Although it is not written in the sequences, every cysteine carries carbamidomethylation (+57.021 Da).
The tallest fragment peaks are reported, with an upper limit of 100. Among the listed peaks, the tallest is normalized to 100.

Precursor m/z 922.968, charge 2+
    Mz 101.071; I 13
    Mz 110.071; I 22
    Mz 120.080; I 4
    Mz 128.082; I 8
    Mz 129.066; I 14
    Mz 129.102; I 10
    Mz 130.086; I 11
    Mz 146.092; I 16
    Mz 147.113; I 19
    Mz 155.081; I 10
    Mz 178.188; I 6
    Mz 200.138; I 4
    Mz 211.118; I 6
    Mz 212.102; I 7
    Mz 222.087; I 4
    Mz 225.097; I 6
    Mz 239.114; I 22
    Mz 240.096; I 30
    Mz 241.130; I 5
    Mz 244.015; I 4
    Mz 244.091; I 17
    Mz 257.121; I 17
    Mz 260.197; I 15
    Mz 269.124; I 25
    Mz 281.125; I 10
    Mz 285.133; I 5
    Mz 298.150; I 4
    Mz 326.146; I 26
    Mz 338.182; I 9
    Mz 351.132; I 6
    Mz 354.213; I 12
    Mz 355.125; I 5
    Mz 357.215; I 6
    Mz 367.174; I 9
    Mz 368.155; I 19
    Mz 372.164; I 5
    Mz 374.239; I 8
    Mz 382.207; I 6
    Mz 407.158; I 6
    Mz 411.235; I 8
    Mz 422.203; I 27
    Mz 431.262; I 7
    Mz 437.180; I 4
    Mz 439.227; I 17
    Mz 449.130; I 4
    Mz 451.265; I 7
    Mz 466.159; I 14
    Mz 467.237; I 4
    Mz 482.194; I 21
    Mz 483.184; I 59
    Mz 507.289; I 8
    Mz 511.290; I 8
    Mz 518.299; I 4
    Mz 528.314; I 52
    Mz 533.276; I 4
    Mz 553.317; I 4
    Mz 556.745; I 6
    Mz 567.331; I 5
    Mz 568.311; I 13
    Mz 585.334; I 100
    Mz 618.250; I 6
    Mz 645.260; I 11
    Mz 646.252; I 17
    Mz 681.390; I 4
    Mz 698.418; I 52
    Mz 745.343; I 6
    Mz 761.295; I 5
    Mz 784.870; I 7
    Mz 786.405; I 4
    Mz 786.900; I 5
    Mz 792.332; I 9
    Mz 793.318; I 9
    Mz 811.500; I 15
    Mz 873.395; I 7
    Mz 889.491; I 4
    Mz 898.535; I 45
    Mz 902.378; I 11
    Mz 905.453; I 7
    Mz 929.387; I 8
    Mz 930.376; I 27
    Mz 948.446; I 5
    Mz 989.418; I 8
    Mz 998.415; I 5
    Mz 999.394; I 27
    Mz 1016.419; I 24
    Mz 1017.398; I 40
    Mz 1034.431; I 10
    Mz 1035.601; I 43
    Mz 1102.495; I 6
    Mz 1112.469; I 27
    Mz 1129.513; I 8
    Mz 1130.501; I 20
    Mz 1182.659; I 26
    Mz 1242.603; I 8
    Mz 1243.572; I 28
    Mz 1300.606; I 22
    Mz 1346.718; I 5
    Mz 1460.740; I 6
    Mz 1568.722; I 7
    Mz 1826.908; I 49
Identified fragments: 101.07 a1, 110.07 immonium H, 120.08 immonium F, 129.10 y1-H2O, 130.09 y1-NH3, 147.11 y1, 155.08 internal-GP, 212.10 internal-GPG, 225.10 internal-HS, 239.11 b2-H2O, 240.10 b2-NH3, 244.09 internal-QD, 257.12 b2, 260.20 y2, 269.12 internal-PGN, 285.13 internal-FH, 326.15 internal-GPGN, 338.18 internal-HSI, 357.22 y3-NH3, 367.17 b3-H2O, 368.16 b3-NH3, 372.16 internal-FHS, 374.24 y3, 382.21 internal-PGNI, 407.16 internal-QDY, 431.26 y4, 451.27 internal-HSIL, 482.19 b4-H2O, 483.18 b4-NH3, 511.29 y5-NH3, 518.30 y10^2, 528.31 y5, 568.31 y6-NH3, 585.33 y6, 645.26 b5-H2O, 646.25 b5-NH3, 681.39 y7-NH3, 698.42 y7, 792.33 b6-H2O, 793.32 b6-NH3, 811.50 y8, 898.54 y9, 929.39 b7-H2O, 930.38 b7-NH3, 1016.42 b8-H2O, 1017.40 b8-NH3, 1034.43 b8, 1035.60 y10, 1129.51 b9-H2O, 1182.66 y11, 1243.57 b10-NH3, 1460.74 y13, 1568.72 b14-NH3
Interpretation: QQQDYFHSILGPGNIK [99%]
PTMs: none
Elemental formula: C83H125N23O25
Intensity explained: 68%
Backbone bonds with an ion: 13 of 15
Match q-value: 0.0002
Order taken from the database: D4-Y5

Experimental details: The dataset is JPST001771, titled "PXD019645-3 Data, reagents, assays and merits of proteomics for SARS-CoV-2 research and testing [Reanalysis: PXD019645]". Sample details: material: cells. Digested with trypsin. The peptides were measured on Orbitrap Fusion Lumos.